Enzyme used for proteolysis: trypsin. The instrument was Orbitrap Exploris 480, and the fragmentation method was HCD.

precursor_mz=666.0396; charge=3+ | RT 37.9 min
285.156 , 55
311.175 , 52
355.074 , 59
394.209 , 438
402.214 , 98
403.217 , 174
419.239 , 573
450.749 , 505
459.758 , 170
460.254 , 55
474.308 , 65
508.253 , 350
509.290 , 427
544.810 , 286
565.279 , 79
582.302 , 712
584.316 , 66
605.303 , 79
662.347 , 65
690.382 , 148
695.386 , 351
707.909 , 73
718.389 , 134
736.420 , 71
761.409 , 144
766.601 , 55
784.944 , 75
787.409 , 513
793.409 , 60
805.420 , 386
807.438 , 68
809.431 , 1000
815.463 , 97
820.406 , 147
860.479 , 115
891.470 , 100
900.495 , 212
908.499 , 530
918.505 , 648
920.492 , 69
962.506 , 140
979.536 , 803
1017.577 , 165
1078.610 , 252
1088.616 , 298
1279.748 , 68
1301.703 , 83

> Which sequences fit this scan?
AHGIEPISLVAVNLYPFR, 99%

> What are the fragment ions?
809.431 [y6] | 979.536 [y8] | 582.302 [y4] | 918.505 [b9] | 419.239 [y3] | 908.499 [y7] | 787.409 [b8-H2O] | 450.749 [b9-H2O^2] | 394.209 [b8-H2O^2] | 509.290 [b10^2] | 805.420 [b8] | 695.386 [y5] | 508.253 [b5] | 1088.616 [b11] | 544.810 [b11^2] | 1078.610 [y9] | 900.495 [b9-H2O] | 403.217 [b8^2] | 459.758 [b9^2] | 1017.577 [b10] | 962.506 [y8-NH3] | 718.389 [b7] | 891.470 [y7-NH3] | 402.214 [y3-NH3] | 1301.703 [b13] | 565.279 [y4-NH3] | 605.303 [b6] | 707.909 [b14^2] | 736.420 [y13-NH3^2] | 285.156 [internal AVN]

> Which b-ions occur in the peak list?
b5, b6, b7, b8, b9, b10, b11, b13 and b14.